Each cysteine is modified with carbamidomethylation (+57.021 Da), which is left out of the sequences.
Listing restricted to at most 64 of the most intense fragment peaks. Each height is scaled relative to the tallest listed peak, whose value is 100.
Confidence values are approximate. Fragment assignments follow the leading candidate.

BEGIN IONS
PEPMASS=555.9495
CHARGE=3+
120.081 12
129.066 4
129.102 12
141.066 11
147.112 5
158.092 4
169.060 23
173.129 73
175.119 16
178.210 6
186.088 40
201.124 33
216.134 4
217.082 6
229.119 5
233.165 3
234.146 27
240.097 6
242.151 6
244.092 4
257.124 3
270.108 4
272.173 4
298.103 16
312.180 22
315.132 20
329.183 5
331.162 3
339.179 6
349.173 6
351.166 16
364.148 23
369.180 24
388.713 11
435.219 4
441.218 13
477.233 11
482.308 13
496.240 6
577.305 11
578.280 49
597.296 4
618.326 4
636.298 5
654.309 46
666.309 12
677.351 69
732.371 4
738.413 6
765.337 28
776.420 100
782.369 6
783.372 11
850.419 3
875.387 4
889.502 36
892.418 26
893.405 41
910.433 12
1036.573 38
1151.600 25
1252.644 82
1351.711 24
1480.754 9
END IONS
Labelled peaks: 776.420 y6, 1252.644 y10, 173.129 int VT-CO, 677.351 y5, 578.280 y4, 186.088 b2, 1036.573 y8, 889.502 y7, 201.124 int VT, 1151.600 y9, 1351.711 y11, 364.148 int TDF, 169.060 b2-NH3, 312.180 y2, 315.132 b3, 175.119 y1, 298.103 b3-NH3, 441.218 y3, 120.081 imm(F), 477.233 int TDFI, 388.713 y6²⁺, 1480.754 y12, 217.082 int TD, 339.179 y5²⁺, 229.119 int EV, 158.092 a2, 732.371 y12-NH3²⁺, 244.092 int NE
Best hit: ANEVTDFIVVHEHR 0.99
Modifications: none | Molecular formula: C73H112N22O23 | Share of listed intensity explained: 67% | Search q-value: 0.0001 | Neutral mass: 1664.827 Da | Order taken from the database: A1-N2

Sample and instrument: Species listed for the study: Spodoptera frugiperda and Trichoplusia ni. Conditions of this sample: strain: High Five; material: cells; extract: tryptic peptides, high pH reversed-phase prefractionated; method: MaxQuant Andromeda peak list, HCD FTMS. The peptides come from proteins digested with trypsin. Peaks come from MaxQuant's processed lists, in which most multiply charged fragments are given as 1+.